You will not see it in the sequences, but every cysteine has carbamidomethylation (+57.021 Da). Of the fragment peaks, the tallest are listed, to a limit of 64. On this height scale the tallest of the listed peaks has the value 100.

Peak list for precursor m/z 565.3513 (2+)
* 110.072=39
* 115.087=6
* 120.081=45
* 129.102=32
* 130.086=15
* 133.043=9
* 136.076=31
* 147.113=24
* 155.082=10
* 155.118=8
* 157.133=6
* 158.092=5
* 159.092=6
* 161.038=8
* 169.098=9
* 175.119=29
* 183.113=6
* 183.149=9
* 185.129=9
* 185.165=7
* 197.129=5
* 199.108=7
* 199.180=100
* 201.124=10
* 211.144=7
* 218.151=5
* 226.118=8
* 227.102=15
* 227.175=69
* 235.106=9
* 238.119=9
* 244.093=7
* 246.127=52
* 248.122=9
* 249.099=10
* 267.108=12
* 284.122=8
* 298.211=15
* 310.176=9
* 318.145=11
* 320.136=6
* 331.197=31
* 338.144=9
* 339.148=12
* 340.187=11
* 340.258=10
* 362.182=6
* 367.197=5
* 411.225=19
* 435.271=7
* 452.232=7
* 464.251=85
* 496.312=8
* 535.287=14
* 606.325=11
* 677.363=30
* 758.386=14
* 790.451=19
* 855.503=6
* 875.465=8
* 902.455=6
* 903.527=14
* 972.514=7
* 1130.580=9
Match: LIILAAAPGYK - confident
Mods: none
Formula: C55H92N12O13
Theoretical neutral mass: 1128.6907 Da
Precursor error: -2.3 ppm
Cleavages seen: 9 of 10
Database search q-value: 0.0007
Measured neutral mass: 1128.688 Da
Matched peaks:
199.180 a2+
464.251 y4+
227.175 b2+
129.102 y1-H2O+
136.076 imm. Y
677.363 y7+
147.113 y1+
790.451 y8+
298.211 int ILA
130.086 y1-NH3+
903.527 y9+
535.287 y5+
606.325 y6+
318.145 int PGY
340.258 b3+
155.082 int PG
310.176 y2+
185.129 int LA
169.098 int AP
226.118 int APG
157.133 int LA-CO
367.197 y3+

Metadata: The study covers Spodoptera frugiperda and Trichoplusia ni. Experimental condition: strain: Sf21; material: cells; extract: tryptic peptides, high pH reversed-phase prefractionated; method: MaxQuant Andromeda peak list, HCD FTMS. Proteolysis: trypsin. The peak lists were processed by MaxQuant, which moves fragments of known charge to their 1+ m/z.